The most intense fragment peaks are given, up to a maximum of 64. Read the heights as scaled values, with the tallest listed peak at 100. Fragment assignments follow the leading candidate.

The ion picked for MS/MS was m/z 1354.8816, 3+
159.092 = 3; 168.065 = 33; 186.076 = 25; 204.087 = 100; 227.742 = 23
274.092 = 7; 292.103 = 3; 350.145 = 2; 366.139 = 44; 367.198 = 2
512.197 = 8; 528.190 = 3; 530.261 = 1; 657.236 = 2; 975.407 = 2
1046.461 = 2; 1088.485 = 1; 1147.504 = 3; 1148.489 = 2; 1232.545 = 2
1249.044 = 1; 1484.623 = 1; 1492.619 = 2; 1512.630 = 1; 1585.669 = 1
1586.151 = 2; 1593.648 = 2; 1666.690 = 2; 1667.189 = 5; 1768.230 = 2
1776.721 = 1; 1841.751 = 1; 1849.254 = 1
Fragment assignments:
  159.092 Imm-W
  168.065 oxonium HexNAc-2H2O
  186.076 oxonium HexNAc-H2O
  204.087 oxonium HexNAc
  366.139 oxonium HexHexNAc
  367.198 y_3
  512.197 oxonium HexHexNAcFuc
  528.190 oxonium Hex2HexNAc
  530.261 y_4
  975.407 y_8
  1088.485 y_9
  1147.504 Y1 2+
  1232.545 y_11
  1249.044 Y2 2+
Candidates, best first:
1. LDWLGNC(+57.02)SGLNDESYGYK with an N-glycan of about 1972 Da, composition not settled - 90%
Neutral mass: 4061.623 Da

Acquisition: Enzyme used for proteolysis: trypsin. Precursors were fragmented using HCD.